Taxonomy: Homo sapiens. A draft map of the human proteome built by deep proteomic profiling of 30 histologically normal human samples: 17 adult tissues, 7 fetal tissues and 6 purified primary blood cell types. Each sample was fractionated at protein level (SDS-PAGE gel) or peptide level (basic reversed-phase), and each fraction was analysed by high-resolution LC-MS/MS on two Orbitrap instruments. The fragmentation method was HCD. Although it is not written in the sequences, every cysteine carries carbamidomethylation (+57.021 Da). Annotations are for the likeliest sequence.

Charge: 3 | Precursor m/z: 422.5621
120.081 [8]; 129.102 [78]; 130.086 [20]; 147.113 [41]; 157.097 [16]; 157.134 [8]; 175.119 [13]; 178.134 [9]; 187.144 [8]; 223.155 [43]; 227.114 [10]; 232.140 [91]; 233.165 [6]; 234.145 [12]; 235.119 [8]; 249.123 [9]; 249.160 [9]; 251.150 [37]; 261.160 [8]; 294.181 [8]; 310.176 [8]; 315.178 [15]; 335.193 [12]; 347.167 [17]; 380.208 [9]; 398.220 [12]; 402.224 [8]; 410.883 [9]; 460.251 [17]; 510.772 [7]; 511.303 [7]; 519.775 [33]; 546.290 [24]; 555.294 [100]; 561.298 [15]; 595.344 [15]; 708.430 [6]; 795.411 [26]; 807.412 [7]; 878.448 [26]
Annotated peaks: 555.294: y10(2+), 232.140: y2, 129.102: a1, 519.775: y9(2+), 795.411: y7, 347.167: y3, 460.251: y4, 157.097: b1, 561.298: y5, 315.178: int ASR, 175.119: y1, 235.119: int PH, 510.772: y9-H2O(2+)
Sequences that fit:
* (carb)-LASRPHTLDGR - very high, 99%
Mods: carbamylation on the N-terminus | Molecular formula: C52H88N20O17 | Calculated monoisotopic mass: 1264.6636 Da | Precursor error: +0.7 ppm | Protein match: DAZ-associated protein 1 (DAZAP1, Q96EP5) | Location: 68-78 | Observed mass: 1264.664 Da | Order not shown by the fragments: S3-R4, P5-H6